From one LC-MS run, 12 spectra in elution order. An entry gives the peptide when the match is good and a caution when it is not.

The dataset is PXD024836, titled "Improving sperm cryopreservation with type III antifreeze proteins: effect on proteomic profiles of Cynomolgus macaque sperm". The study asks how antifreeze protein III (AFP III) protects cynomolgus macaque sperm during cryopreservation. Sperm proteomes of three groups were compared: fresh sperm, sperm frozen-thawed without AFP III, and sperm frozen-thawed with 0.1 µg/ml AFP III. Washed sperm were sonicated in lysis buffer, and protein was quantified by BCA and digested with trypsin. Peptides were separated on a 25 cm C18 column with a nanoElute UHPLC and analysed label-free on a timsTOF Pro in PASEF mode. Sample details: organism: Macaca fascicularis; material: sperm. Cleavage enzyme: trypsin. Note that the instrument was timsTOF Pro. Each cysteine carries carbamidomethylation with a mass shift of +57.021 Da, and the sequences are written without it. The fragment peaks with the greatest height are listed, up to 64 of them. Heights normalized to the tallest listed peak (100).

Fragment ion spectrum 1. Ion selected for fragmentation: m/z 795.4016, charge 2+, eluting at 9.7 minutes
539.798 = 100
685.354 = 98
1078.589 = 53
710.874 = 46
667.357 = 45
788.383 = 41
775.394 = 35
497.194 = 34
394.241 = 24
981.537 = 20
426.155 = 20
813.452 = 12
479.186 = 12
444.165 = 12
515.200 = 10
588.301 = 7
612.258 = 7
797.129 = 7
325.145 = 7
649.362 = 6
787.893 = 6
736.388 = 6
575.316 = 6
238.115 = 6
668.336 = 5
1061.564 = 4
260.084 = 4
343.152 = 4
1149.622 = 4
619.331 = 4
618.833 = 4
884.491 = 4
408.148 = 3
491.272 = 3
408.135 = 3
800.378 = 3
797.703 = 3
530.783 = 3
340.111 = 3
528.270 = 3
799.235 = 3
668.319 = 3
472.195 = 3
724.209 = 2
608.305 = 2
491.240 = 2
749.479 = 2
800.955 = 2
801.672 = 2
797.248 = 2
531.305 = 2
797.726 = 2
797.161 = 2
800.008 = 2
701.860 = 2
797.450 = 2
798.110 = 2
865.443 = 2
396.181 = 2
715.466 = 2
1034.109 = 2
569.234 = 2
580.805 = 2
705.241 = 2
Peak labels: b9^2 at 491.27; b10^2 at 539.80; b11-H2O^2 at 588.30; b6-NH3 at 668.32; b6 at 685.35; b9 at 981.54; b10 at 1078.59
Top hit: NGNSRRPKAPDSYK (prob. 0.85)
Calculated mass: 1588.8070 Da

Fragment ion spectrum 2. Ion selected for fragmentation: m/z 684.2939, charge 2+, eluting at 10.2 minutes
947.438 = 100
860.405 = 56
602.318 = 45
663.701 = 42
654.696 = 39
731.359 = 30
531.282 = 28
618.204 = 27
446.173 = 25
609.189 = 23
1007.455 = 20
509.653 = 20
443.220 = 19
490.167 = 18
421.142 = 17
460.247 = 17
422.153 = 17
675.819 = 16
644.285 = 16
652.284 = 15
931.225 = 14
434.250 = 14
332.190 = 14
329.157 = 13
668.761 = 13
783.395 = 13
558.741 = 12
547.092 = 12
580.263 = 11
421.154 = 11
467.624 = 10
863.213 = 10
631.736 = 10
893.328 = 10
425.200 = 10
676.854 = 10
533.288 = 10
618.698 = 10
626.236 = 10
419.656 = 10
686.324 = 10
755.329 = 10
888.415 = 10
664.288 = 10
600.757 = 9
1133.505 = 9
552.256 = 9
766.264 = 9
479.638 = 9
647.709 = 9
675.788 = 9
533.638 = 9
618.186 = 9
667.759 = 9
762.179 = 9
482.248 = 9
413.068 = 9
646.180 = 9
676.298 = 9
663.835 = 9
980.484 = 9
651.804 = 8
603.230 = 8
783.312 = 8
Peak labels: y3 at 332.19; b3 at 421.15; y4-NH3 at 443.22; y4 at 460.25; b4-H2O at 490.17; y5 at 531.28; y10-NH3^2 at 558.74; y6 at 602.32; prec-NH3^2 at 675.79; y7 at 731.36; b6 at 766.26; y8 at 860.41; y9 at 947.44; y10 at 1133.51
Top hit: M[Oxidation]SWSEEAAQNAK (prob. 0.99)
Calculated mass: 1366.5823 Da

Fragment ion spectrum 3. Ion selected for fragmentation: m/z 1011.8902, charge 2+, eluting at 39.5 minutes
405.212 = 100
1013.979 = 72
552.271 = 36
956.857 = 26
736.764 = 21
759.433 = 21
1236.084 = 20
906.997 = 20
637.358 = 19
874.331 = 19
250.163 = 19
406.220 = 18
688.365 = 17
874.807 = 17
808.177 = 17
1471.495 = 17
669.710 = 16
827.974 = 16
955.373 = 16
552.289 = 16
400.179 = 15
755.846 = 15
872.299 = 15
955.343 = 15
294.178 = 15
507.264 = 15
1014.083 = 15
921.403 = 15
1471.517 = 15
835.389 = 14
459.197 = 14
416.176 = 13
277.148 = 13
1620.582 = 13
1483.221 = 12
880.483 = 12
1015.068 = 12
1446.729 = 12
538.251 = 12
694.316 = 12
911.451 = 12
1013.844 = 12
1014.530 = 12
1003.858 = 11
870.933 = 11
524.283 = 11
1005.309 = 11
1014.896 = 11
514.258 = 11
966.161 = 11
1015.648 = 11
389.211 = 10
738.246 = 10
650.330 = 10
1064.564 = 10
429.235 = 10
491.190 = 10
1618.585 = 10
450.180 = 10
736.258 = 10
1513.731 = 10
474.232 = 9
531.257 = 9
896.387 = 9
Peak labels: y2 at 294.18; b3 at 405.21; a4 at 524.28; y4 at 538.25; b4 at 552.29; y12^2 at 736.26; y15^2 at 955.34; y12 at 1471.52; y13 at 1618.59
Top hit: IYQFPDCDSDEDEDFK (prob. 0.90)
Calculated mass: 2021.7837 Da

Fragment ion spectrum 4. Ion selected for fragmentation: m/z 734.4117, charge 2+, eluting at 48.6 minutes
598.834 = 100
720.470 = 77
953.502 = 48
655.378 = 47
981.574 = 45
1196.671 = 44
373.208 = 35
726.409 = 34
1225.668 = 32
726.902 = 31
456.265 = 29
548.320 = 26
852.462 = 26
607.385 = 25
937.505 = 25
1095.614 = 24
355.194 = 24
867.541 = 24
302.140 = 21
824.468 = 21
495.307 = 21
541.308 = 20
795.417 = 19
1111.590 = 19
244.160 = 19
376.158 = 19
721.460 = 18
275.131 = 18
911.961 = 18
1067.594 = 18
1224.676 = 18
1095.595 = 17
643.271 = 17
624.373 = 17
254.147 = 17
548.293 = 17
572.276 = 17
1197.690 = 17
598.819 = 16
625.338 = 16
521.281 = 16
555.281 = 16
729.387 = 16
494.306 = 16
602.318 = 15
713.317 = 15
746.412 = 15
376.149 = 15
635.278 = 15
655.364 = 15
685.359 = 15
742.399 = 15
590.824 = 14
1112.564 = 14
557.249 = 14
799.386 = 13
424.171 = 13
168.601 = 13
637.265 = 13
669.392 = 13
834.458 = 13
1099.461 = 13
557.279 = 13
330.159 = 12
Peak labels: y2 at 244.16; b3-H2O at 254.15; b4-H2O at 355.19; b4 at 373.21; int. NNF at 376.16; y4 at 494.31; y9^2 at 548.32; y10^2 at 598.83; y5 at 607.39; y11^2 at 655.38; y6 at 720.47; y7 at 867.54; y8 at 981.57; y9 at 1095.61; b10 at 1111.59; y10 at 1196.67; b11 at 1224.68
Top hit: SAITNNFLLHLPK (prob. 0.99)
Calculated mass: 1466.8245 Da

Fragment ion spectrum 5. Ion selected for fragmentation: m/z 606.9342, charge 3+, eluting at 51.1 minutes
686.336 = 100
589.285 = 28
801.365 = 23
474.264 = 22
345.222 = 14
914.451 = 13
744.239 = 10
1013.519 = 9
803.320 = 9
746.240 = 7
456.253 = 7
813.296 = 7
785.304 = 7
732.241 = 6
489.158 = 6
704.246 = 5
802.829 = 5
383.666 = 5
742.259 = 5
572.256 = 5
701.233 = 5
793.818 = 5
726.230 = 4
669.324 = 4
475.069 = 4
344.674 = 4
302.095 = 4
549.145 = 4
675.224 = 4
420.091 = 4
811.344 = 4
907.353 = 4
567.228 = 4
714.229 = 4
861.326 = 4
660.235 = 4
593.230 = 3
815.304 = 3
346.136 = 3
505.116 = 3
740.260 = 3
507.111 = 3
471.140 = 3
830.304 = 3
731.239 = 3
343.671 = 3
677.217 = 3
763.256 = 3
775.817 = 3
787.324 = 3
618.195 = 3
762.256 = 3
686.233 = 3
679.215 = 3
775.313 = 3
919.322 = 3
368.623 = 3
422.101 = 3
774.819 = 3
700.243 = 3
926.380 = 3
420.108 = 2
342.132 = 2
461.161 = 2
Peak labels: b6 at 686.34; b7 at 801.37; b8 at 914.45
Top hit: WQLNGSDIDMSMEHR (prob. 0.30)

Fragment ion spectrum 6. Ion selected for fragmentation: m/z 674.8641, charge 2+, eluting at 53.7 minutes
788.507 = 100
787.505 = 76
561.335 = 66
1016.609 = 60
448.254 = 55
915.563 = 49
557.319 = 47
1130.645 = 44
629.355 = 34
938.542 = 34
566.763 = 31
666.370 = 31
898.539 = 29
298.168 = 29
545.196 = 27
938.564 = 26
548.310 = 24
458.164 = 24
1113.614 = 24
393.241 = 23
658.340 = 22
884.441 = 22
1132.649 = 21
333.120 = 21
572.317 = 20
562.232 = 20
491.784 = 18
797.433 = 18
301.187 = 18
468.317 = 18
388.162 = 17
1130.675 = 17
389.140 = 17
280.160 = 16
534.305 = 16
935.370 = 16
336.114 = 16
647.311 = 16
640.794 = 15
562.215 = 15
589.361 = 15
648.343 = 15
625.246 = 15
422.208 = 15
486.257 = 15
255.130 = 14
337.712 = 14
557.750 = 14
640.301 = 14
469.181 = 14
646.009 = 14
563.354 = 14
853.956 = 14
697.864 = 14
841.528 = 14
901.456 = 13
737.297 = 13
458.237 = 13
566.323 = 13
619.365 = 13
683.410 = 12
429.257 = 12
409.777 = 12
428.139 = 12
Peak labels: b3 at 333.12; y6^2 at 337.71; y4 at 448.25; int. QILL at 468.32; b5-NH3 at 545.20; y10-NH3^2 at 557.32; y5 at 561.34; b5 at 562.23; y7 at 787.51; b8-NH3 at 884.44; y8-NH3 at 898.54; b8 at 901.46; y8 at 915.56; y9 at 1016.61; y10-NH3 at 1113.61; y10 at 1130.65
Top hit: SMNTQILLMAVK (prob. 0.99)
Calculated mass: 1347.7254 Da

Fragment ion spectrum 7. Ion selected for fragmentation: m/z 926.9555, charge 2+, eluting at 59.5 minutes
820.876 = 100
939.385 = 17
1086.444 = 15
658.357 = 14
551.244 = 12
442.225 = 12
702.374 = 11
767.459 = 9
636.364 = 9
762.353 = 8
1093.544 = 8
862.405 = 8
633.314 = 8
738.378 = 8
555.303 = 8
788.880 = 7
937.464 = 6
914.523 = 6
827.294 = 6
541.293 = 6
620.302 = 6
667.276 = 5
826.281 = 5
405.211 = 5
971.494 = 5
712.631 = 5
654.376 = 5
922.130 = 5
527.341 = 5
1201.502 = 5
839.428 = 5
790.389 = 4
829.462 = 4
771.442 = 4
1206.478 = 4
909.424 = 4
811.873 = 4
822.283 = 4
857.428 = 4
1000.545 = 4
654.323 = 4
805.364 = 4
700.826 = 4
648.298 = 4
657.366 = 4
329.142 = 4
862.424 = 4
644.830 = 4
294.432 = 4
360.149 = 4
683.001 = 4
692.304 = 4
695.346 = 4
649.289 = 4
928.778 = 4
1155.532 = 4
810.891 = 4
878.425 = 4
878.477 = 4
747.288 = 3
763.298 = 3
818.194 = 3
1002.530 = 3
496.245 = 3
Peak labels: int. PGSS at 329.14; int. PGSSI at 442.23; b6 at 541.29; y4 at 551.24; b7-H2O at 636.36; y10-NH3^2 at 648.30; b7 at 654.38; b8 at 767.46; y14-CH4SO^2 at 788.88; y14-H2O^2 at 811.87; y14^2 at 820.88; b9 at 914.52; y7 at 939.39; y8 at 1086.44
Top hit: VLPGSSILFLCDM[Oxidation]QEK (prob. 0.90)
Calculated mass: 1851.9111 Da

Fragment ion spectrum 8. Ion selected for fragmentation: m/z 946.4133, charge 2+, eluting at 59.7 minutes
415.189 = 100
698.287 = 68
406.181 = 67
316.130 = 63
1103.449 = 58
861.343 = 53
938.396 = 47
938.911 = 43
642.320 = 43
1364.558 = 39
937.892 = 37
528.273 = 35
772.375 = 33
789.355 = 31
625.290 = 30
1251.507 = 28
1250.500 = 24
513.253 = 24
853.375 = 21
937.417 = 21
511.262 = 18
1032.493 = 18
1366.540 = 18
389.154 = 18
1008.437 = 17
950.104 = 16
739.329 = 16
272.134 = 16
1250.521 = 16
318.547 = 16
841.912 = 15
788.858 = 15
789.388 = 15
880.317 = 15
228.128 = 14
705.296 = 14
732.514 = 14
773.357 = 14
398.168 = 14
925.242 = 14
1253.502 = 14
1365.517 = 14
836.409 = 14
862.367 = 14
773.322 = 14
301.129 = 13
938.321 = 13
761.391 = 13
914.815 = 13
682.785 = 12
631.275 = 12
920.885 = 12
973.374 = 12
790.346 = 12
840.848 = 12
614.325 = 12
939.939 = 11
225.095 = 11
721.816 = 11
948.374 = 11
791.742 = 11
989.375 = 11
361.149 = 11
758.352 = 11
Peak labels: b2 at 316.13; y3-NH3 at 389.15; y3 at 406.18; b3 at 415.19; b4 at 528.27; a5 at 614.33; b5-NH3 at 625.29; b5 at 642.32; y10^2 at 682.79; y5 at 698.29; y11^2 at 739.33; a6 at 761.39; b6-NH3 at 772.38; y12^2 at 788.86; b6 at 789.39; y13^2 at 853.38; y6 at 861.34; prec-H2O^2 at 937.42; prec-NH3^2 at 937.89; prec-NH3^2 13C at 938.40; y8 at 1103.45; y9 at 1250.52; y10 at 1364.56
Top hit: WEVLNFNQYYEACR (prob. 0.99)
Calculated mass: 1890.8359 Da

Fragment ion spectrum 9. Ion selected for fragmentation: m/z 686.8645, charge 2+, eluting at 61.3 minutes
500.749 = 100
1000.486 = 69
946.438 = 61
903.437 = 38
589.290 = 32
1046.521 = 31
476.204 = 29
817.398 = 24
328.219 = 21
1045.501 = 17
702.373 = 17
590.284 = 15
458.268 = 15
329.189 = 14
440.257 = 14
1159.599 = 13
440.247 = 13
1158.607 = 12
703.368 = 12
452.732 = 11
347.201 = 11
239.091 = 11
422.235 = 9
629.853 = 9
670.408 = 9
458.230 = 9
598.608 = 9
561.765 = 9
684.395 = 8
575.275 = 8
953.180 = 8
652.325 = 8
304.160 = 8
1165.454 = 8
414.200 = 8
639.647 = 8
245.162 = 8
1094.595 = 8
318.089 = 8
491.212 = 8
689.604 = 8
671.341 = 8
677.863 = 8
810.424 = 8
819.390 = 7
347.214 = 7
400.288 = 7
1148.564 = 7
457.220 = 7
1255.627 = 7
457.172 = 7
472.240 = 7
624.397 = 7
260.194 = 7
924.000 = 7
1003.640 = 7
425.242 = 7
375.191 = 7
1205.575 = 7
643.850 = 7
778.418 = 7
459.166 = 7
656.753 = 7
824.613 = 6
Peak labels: y2 at 304.16; b3 at 328.22; y4 at 476.20; y5 at 589.29; prec-H2O^2 at 677.86; y6 at 702.37; y7 at 817.40; y8 at 946.44; y9 at 1045.50
Top hit: TLLVEDILGDER (prob. 0.99)
Calculated mass: 1371.7246 Da

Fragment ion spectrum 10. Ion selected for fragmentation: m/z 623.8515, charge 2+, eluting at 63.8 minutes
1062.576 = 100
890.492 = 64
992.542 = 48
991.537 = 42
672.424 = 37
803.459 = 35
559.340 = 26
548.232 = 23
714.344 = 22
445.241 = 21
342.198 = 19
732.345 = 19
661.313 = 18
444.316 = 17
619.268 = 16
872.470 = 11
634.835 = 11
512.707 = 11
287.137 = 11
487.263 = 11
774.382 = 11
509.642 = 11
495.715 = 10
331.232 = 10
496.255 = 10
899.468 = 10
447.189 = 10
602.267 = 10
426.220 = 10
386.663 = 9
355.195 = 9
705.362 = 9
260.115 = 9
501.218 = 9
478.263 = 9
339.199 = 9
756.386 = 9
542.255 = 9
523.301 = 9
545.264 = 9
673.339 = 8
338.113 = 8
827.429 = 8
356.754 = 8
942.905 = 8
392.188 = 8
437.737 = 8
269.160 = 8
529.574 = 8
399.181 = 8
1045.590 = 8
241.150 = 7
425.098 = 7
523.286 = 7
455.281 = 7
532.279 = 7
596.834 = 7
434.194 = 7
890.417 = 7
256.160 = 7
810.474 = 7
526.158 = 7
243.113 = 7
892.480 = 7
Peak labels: b3 at 256.16; y3 at 331.23; b4-H2O at 339.20; int. LDI at 342.20; y4 at 444.32; int. SMLD at 447.19; int. LDIL at 455.28; y9-H2O^2 at 487.26; y10-NH3^2 at 523.29; y5 at 559.34; y6 at 672.42; y7 at 803.46; y8-H2O at 872.47; y8 at 890.49; y9 at 991.54; y9 13C at 992.54; y10 at 1062.58
Top hit: ALATSMLDILAK (prob. 0.99)
Calculated mass: 1245.7003 Da

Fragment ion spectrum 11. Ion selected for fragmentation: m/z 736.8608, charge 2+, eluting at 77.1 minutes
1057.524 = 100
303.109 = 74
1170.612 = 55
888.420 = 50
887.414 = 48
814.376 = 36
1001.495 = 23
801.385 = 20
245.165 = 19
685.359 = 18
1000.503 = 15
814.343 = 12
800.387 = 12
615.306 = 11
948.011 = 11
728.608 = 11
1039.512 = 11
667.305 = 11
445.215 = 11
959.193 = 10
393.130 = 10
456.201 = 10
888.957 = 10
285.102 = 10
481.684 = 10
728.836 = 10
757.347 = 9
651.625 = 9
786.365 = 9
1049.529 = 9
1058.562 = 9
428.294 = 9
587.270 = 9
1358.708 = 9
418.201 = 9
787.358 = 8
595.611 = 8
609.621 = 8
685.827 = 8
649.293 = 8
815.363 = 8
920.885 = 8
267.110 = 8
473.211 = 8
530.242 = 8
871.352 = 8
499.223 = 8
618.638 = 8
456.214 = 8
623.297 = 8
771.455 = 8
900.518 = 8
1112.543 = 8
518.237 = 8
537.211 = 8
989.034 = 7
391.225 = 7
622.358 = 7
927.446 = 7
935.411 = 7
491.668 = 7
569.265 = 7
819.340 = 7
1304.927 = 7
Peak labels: b3-H2O at 285.10; b3 at 303.11; y3 at 391.23; a5 at 445.22; b5 at 473.21; b6-NH3 at 569.27; y5 at 685.36; y6 at 800.39; y7 at 887.41; y7 13C at 888.42; b9 at 935.41; y8 at 1000.50; y9-H2O at 1039.51; y9 at 1057.52; y10 at 1170.61
Top hit: NGMIGLSDFFFPK (prob. 0.99)
Calculated mass: 1471.7170 Da

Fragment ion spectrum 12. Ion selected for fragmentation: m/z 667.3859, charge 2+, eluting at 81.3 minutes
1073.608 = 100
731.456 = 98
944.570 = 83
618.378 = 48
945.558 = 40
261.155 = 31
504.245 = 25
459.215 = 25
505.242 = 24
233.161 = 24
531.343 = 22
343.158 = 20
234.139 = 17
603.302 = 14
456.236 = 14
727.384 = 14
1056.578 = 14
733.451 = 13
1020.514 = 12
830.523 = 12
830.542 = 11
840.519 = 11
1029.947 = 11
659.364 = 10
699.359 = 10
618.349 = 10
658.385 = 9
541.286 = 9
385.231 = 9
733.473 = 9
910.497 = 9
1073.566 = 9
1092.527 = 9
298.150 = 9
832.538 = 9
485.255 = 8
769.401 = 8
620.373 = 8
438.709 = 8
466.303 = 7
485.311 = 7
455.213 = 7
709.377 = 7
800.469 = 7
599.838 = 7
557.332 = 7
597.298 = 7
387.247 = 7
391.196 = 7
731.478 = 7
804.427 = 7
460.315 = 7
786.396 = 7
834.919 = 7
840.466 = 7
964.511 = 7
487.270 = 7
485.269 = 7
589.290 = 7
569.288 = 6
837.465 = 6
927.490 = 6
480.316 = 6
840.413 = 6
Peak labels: a2 at 233.16; y2 at 234.14; b2 at 261.16; int. ENV at 343.16; y4 at 460.32; b4 at 504.25; y5 at 531.34; b5 at 603.30; y6 at 618.38; prec-H2O^2 at 658.39; b6-NH3 at 699.36; y7 at 731.46; b7-NH3 at 786.40; y8 at 830.54; y9 at 944.57; y10-NH3 at 1056.58; y10 at 1073.61
Top hit: FLENVISALLSK (prob. 0.99)
Calculated mass: 1332.7653 Da